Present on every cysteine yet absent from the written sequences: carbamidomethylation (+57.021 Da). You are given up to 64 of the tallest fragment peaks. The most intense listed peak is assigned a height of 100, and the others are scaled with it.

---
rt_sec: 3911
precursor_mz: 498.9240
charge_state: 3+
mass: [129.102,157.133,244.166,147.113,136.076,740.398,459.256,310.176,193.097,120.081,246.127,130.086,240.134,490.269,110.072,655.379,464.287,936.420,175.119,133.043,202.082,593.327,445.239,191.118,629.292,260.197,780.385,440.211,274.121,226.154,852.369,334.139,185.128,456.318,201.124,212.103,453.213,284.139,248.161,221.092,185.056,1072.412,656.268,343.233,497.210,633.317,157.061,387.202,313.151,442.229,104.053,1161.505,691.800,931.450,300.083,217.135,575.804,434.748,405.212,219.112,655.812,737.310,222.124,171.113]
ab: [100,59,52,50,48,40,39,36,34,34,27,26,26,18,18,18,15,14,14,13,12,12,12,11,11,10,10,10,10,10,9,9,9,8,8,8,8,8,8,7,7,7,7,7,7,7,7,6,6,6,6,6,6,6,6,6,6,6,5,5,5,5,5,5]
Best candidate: AICIMNHPVPNTK (99%)
Chemical formula: C64H107N19O18S2 | Monoisotopic mass: 1493.7483 Da | Precursor error: +1.3 ppm | Bonds covered: 6 of 12 | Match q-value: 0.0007 | Protein match: Rab GDP dissociation inhibitor (DPMN_121140, A0A9D4GSZ6) | Position in protein: 301-313 | Residues the ladder does not order: A1-I2, I4-H7, P8-V9, P10-N11
Identified fragments: M immonium (104.053); H immonium (110.072); y1-H2O (129.102); y1-NH3 (130.086); C(cam) immonium (133.043); y1 (147.113); a2 (157.133); b2 (185.128); y2 (248.161); int PNT (313.151); y4-NH3 (442.229); y4 (459.256); y10++ (575.804); y6 (655.379); y11++ (655.812)

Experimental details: The sample is from Dreissena rostriformis bugensis. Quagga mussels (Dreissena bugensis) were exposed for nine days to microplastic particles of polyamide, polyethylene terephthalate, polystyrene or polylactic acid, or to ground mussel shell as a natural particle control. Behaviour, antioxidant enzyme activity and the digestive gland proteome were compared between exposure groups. Sample details: material: digestive gland. Enzyme used for proteolysis: trypsin. Instrument = Q Exactive HF-X.